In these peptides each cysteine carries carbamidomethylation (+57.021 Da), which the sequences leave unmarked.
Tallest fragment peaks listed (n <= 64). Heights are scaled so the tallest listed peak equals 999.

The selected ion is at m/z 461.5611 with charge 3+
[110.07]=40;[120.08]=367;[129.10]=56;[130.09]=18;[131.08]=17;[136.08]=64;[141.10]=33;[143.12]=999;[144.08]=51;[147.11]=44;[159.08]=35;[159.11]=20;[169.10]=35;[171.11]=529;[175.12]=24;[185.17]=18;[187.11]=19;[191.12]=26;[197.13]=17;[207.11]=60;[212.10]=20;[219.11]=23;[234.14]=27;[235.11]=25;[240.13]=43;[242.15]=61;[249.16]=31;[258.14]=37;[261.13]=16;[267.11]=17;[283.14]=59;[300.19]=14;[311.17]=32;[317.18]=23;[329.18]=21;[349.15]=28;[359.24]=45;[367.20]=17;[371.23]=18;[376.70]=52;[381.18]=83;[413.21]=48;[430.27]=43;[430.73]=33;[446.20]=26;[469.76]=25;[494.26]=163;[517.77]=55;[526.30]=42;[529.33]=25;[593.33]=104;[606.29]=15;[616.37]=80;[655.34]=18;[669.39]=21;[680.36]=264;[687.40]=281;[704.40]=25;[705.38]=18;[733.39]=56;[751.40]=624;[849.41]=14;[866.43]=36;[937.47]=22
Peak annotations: 110.07: immonium H | 120.08: immonium F | 129.10: y1-H2O | 130.09: y1-NH3 | 147.11: y1 | 207.11: y3^2 | 235.11: b2 | 258.14: y2-H2O | 349.15: b3 | 376.70: y6^2 | 413.21: y3 | 446.20: b4 | 517.77: y9^2 | 526.30: y4 | 655.34: y5 | 849.41: y7-NH3 | 866.43: y7 | 937.47: y8
Candidate peptides:
  FSNPANPEIHEK - 99%
Chemical formula: C61H91N17O20
Error: -0.8 ppm
Intensity explained: 19%
Backbone bonds with an ion: 9 of 11
Observed mass: 1381.661 Da
Peptide ends: one end was not made by the enzyme

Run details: For digestion, trypsin was used. The peptide ions were fragmented by HCD; the mass spectrometer was Orbitrap Exploris 480.